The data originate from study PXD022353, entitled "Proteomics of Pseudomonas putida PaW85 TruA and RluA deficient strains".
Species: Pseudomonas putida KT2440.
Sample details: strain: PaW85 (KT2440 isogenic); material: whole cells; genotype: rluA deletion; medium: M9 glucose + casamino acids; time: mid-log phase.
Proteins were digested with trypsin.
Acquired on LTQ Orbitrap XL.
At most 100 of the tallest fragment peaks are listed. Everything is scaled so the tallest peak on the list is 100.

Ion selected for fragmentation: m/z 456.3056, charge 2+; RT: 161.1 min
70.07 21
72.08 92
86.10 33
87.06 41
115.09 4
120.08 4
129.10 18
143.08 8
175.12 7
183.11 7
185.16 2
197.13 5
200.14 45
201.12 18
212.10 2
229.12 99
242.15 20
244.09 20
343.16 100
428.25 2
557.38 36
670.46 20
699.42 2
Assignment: AAVLGIVLR
Probability: 0.98
Modified residues: none | Elemental formula: C42H78N12O10 | Calculated mass: 910.5964 Da | Error: +0.3 ppm | Matched intensity: 36% | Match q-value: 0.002 | From protein: histidine kinase (PP_2356, Q88KD4) | Residues: 506-514 | Taxon: Pseudomonas putida
Ions assigned:
ion	m/z
imm(V)	72.08
y5	557.38
imm(L/I)	86.10
y6	670.46
b3	242.15
b2	143.08
y1	175.12
a2	115.09